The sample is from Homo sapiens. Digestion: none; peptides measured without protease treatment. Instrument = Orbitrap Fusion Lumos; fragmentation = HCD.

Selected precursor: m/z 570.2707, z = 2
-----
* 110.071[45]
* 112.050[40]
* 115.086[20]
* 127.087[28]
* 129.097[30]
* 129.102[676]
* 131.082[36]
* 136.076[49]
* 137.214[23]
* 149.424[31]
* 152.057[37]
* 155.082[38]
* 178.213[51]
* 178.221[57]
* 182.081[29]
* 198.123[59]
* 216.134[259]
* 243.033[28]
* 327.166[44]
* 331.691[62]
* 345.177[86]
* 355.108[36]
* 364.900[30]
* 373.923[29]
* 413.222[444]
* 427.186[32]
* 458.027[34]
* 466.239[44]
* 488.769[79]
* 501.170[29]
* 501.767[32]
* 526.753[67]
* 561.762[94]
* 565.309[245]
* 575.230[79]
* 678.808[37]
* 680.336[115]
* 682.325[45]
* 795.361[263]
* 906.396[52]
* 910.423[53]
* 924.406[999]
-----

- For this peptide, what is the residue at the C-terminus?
  Tyrosine (Y)

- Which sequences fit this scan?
  SKEDDVRQY (0.99)

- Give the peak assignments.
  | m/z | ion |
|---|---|
| 136.076 | imm Y |
| 182.081 | y1 |
| 198.123 | b2-H2O |
| 216.134 | b2 |
| 327.166 | b3-H2O |
| 345.177 | b3 |
| 466.239 | y3 |
| 526.753 | y8^2 |
| 561.762 | precursor-NH3^2 |
| 565.309 | y4 |
| 575.230 | b5 |
| 680.336 | y5 |
| 795.361 | y6 |
| 906.396 | y7-H2O |
| 924.406 | y7 |

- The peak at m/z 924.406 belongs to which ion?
  m/z 924.406 is y7: the last 7 residues (EDDVRQY), charge 1+.